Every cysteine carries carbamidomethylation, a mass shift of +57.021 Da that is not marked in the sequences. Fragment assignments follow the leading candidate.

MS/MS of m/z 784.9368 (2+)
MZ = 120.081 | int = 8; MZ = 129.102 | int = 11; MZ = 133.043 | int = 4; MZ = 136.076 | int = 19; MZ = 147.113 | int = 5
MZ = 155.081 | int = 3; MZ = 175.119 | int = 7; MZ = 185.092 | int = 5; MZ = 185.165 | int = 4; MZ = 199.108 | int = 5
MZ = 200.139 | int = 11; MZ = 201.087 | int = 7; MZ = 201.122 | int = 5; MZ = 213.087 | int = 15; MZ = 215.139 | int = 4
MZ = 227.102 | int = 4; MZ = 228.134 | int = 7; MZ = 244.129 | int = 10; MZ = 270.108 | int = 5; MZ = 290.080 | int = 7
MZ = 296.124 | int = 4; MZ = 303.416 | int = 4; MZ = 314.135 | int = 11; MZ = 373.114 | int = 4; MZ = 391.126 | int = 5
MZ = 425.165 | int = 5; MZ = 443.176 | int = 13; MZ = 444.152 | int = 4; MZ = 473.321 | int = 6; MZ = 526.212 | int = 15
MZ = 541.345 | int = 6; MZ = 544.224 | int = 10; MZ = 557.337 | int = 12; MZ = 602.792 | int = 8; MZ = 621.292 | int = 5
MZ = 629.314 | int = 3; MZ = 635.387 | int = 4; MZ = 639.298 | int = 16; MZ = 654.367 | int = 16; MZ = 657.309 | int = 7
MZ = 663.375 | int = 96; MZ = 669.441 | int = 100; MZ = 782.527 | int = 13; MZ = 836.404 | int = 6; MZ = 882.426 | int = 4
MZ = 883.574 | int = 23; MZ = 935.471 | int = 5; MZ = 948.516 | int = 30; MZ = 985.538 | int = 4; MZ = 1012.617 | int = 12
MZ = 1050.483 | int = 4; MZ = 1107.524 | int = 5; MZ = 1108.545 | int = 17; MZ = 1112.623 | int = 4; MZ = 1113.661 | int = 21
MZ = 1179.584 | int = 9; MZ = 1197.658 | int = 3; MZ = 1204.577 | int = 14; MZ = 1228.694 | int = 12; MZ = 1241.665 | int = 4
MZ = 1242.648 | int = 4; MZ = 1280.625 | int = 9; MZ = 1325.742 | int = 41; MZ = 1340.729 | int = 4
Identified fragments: nothing assigned
Assignment: unknown
Measured neutral mass: 1567.859 Da

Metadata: The peptides come from proteins digested with trypsin. Fragmentation was done with HCD.